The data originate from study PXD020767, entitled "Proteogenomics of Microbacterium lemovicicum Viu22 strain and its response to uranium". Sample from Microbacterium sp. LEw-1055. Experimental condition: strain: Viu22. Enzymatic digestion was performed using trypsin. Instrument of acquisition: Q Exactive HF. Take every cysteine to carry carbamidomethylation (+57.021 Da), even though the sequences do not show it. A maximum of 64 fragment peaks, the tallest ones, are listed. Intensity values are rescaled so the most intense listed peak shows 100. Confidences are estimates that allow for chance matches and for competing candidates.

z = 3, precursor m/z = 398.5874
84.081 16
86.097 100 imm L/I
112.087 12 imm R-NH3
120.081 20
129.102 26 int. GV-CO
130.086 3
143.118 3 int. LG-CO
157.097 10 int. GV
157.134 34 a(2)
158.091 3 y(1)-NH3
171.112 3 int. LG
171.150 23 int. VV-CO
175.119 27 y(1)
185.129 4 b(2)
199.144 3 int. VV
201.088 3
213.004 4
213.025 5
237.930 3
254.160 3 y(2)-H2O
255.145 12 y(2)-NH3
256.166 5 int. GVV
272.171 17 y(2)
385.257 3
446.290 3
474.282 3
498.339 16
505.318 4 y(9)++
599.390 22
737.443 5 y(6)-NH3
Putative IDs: {"ALGVVLNRVPR": "very likely, 90%"}
Modified residues: none | Molecular formula: C53H96N18O13 | Intensity explained: 74%